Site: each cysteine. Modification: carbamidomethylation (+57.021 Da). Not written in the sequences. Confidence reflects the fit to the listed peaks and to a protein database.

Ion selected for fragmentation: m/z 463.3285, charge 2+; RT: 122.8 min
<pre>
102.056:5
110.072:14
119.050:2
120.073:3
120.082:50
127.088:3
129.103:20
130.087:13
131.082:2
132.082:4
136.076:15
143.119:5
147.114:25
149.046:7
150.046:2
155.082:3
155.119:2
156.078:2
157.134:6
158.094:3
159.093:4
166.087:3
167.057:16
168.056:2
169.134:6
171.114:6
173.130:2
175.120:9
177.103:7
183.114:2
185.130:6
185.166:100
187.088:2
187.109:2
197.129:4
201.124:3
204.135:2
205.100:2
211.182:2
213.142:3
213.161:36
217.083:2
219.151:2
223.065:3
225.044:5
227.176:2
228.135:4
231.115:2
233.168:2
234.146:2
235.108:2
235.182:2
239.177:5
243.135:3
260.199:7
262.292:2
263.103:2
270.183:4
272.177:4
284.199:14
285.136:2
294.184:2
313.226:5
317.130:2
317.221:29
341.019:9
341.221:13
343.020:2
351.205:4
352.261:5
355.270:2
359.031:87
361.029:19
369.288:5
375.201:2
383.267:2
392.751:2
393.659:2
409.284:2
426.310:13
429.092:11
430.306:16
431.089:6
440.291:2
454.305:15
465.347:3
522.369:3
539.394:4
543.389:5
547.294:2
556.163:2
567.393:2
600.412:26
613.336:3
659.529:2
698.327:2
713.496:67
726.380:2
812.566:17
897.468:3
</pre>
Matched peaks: {"y1 +K": 147.11, "y2 +L": 260.20, "y3 +G": 317.22, "y4 +L": 430.31, "y5 +L": 543.39, "y6 +G": 600.41, "y7 +L": 713.50, "y8 +V": 812.57, "b2 +IV": 213.16, "b4 +LG": 383.27, "y1-H2O": 129.10, "y1-NH3": 130.09, "a2": 185.17, "a4": 355.27, "int VLG": 270.18, "int LGL": 284.20, "int GLLG": 341.22}
Best candidate: IVLGLLGLK (99%)
Molecular formula: C45H84N10O10
Calculated mass: 924.6372 Da
Error: +5.7 ppm
Backbone bonds with an ion: 8 of 8
Neutral mass: 924.642 Da
Residues whose order the peaks leave open: none

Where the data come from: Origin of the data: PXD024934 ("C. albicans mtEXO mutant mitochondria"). Taxonomy: Candida albicans. The peptides come from proteins digested with trypsin. Which instrument and fragmentation? LTQ Orbitrap Elite and HCD.